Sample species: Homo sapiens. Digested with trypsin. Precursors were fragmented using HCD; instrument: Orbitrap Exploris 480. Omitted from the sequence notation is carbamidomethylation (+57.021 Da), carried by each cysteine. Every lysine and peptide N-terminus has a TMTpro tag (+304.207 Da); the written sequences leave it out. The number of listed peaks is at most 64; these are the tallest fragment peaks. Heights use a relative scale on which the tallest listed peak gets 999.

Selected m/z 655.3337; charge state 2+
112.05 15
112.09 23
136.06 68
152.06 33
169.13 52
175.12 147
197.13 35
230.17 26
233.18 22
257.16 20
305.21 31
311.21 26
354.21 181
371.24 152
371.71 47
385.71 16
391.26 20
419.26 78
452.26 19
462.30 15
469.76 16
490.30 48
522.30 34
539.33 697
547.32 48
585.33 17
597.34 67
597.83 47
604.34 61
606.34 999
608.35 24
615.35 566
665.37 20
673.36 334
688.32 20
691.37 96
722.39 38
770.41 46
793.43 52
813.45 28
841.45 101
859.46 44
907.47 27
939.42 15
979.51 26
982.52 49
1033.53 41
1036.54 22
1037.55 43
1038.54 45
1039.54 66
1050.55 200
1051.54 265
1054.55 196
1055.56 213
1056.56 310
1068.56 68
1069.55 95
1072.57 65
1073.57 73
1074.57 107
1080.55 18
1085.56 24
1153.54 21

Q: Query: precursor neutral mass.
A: From (m/z − 1.00728) × 2 we get 1308.653 Da.

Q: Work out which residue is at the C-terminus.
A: The residue is arginine (R).

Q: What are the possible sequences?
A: NAGGS[Phospho]PAPVR
Conf.: high, 99%

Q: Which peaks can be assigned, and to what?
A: [(606.34, "precursor-H3PO4^2+"), (539.33, "y5"), (673.36, "b5-H3PO4"), (354.21, "y3-NH3"), (371.24, "y3"), (175.12, "y1"), (841.45, "b7-H3PO4"), (419.26, "b1"), (604.34, "b4"), (793.43, "y9-H3PO4"), (169.13, "int(PV-CO)"), (547.32, "b3"), (490.30, "b2"), (770.41, "b6-H3PO4"), (722.39, "y8-H3PO4"), (197.13, "int(PV)"), (522.30, "y5-NH3"), (305.21, "whole tag"), (608.35, "y6-H3PO4"), (112.09, "R-NH3 immonium"), (688.32, "y6-H2O"), (257.16, "y2-NH3"), (391.26, "a1"), (665.37, "y7-H3PO4"), (462.30, "a2"), (939.42, "b7")]